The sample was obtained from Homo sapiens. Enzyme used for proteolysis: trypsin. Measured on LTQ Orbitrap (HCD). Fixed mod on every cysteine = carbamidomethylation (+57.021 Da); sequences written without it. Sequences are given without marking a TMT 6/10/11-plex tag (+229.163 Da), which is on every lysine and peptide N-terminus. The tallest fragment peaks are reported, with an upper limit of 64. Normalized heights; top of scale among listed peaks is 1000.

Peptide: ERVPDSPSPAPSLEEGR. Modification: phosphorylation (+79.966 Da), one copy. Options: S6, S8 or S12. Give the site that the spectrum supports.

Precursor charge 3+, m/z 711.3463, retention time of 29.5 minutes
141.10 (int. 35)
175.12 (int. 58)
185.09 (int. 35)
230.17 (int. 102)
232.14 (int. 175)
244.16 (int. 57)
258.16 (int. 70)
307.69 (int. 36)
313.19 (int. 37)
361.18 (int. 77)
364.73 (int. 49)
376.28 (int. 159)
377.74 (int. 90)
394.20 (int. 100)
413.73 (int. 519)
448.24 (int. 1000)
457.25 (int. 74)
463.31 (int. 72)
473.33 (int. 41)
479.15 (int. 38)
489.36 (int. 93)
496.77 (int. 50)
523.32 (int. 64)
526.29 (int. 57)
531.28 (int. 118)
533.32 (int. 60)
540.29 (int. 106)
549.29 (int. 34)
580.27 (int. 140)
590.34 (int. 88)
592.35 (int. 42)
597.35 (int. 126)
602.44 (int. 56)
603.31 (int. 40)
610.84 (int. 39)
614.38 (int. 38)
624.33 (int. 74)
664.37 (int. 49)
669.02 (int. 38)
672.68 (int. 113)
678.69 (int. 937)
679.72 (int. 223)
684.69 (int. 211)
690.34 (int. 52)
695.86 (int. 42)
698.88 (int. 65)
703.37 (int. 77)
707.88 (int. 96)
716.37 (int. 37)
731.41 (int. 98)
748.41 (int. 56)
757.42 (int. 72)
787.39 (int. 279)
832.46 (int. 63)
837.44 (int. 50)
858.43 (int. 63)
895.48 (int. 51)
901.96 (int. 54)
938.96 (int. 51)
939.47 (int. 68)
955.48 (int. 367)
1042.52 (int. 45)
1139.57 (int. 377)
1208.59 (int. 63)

On the basis of y10 at 1042.52 and y11 at 1139.57, the site that fits is S6, not S8. The observation of y7 at 787.39, y9 at 955.48 and y11 at 1139.57 is consistent with S6 and inconsistent with S12. Site assignment: S6 (ERVPDS[Phospho]PSPAPSLEEGR).

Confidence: 0.99
Fragment annotation: 175.12 [y1] | 232.14 [y2] | 361.18 [y3] | 603.31 [y5] | 690.34 [y6] | 787.39 [y7] | 394.20 [y7 2+] | 858.43 [y8] | 955.48 [y9] | 1042.52 [y10] | 1139.57 [y11] | 258.16 [b2 2+] | 614.38 [b3] | 307.69 [b3 2+] | 413.73 [b5 2+] | 1208.59 [y12-H3PO4] | 597.35 [b3-NH3] | 895.48 [b6-H3PO4] | 448.24 [b6-H3PO4 2+] | 496.77 [b7-H3PO4 2+] | 540.29 [b8-H3PO4 2+] | 580.27 [b8-H2O 2+] | 624.33 [b10-H3PO4 2+] | 716.37 [b12-H3PO4 2+] | 837.44 [b14-H3PO4 2+] | 901.96 [b15-H3PO4 2+] | 678.69 [p-H3PO4 3+] | 185.09 [internal PS] | 479.15 [internal VPDS[Phospho]] | 230.17 [whole tag]